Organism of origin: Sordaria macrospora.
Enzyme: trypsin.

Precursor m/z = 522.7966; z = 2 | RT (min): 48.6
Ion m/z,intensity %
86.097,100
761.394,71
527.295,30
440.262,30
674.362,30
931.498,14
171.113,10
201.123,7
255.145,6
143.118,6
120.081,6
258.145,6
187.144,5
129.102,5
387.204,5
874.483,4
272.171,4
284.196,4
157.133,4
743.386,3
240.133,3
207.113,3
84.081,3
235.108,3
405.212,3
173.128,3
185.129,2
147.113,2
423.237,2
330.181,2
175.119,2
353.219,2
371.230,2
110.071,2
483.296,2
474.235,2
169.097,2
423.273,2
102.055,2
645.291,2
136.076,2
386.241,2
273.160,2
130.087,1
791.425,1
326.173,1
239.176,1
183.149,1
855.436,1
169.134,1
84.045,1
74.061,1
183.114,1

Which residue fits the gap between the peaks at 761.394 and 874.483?
The gap equals 113.089 and corresponds to leucine or isoleucine (L/I), which has a residue mass of 113.084.

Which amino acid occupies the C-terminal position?
Arginine [R].

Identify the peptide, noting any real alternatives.
LGISFSPAPR
Conf.: high
Also possible: none in contention

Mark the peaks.
86.097 is Imm-L/I, 761.394 is y7, 527.295 is y5, 440.262 is y4, 674.362 is y6, 931.498 is y9, 171.113 is b2, 201.123 is int. IS, 255.145 is y2-NH3, 143.118 is a2, 120.081 is Imm-F, 258.145 is int. GIS, 874.483 is y8, 272.171 is y2, 284.196 is b3, 743.386 is y7-H2O, 240.133 is int. GIS-H2O, 207.113 is int. SF-CO, 235.108 is int. SF, 405.212 is int. GISF, 173.128 is int. IS-CO, 423.237 is y4-NH3, 175.119 is y1, 353.219 is b4-H2O, 371.230 is b4, 169.097 is int. PA, 183.114 is int. IS-H2O

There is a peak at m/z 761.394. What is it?
m/z 761.394 corresponds to y7, i.e. the last 7 residues (SFSPAPR), charge 1+.

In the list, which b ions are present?
b2, b3 and b4.

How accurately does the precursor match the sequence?
Error in ppm: +2.2 (calculated m/z 522.7955).